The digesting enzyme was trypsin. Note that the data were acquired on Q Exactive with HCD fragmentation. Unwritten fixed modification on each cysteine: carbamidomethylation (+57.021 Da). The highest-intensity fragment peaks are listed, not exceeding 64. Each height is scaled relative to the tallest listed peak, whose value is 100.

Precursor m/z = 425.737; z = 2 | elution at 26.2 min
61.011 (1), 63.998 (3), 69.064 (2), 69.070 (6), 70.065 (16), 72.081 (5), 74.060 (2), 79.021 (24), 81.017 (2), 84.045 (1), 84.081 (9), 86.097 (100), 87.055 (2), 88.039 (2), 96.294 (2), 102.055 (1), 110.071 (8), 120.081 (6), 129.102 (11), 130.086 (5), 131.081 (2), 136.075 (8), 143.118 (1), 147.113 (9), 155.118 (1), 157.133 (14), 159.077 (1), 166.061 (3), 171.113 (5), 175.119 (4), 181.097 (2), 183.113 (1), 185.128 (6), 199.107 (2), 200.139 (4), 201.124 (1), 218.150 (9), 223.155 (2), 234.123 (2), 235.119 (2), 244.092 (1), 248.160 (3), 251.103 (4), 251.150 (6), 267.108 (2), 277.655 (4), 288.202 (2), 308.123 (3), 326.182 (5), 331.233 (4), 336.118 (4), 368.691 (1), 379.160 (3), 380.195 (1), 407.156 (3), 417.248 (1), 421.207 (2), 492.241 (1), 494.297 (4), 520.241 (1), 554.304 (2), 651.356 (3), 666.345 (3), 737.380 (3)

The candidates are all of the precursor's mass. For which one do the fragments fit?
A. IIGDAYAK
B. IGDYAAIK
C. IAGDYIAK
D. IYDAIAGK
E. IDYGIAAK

Answer: C

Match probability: 99%
What each peak is: imm. L/I = 86.097; a2 = 157.133; y1-18 = 129.102; y2 = 218.150; y1 = 147.113; imm. K-17 = 84.081; imm. Y = 136.075; b2 = 185.128; y1-17 = 130.086; y2-18 = 200.139; y3 = 331.233; y4 = 494.297; int. GDY = 336.118; y7 = 737.380; int. AGDY = 407.156; y6 = 666.345; imm. D = 88.039; y2-17 = 201.124; a5 = 492.241; b5 = 520.241; int. AGD = 244.092